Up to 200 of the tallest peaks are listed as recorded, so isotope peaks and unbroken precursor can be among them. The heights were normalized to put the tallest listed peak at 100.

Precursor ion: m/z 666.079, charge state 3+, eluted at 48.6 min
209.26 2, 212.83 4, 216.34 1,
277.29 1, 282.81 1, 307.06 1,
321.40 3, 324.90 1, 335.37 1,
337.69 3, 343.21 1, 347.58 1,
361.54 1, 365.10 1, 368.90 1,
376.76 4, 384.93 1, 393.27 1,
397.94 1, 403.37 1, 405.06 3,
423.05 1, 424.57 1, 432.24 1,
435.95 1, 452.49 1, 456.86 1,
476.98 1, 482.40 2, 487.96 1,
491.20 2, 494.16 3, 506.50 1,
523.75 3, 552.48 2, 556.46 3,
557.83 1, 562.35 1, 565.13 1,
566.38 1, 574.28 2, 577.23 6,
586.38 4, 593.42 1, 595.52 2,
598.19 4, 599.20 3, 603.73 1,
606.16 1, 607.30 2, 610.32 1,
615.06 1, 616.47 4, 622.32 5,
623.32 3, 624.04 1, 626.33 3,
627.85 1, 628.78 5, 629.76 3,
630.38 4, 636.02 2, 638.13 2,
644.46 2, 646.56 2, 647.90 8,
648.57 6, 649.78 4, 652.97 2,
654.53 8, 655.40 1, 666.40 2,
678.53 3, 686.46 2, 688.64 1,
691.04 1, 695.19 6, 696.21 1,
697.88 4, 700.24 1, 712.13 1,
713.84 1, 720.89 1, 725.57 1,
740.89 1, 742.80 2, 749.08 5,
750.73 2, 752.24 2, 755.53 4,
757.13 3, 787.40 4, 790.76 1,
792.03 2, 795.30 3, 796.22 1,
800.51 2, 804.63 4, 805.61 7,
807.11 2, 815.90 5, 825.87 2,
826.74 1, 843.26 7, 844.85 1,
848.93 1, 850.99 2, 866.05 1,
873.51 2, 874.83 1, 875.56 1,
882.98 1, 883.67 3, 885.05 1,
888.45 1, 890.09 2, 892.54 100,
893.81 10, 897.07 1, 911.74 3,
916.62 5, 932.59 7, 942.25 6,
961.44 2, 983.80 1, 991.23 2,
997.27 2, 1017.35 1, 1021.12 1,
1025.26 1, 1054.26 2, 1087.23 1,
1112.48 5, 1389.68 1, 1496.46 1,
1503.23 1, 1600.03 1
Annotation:
y14++ 749.08
y15++ 805.61
y17++ 892.54
y18++ 942.25
b12++ 586.38
Match: IVSSIASLIGETPIIKLNK
Confidence: medium
Could also be: none in contention

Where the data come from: The material is from Trichococcus patagoniensis. The protein sample was treated with trypsin for digestion. Instrument: LTQ Orbitrap (fragmentation by CID). The fragment scans are low resolution (about ±0.5 m/z).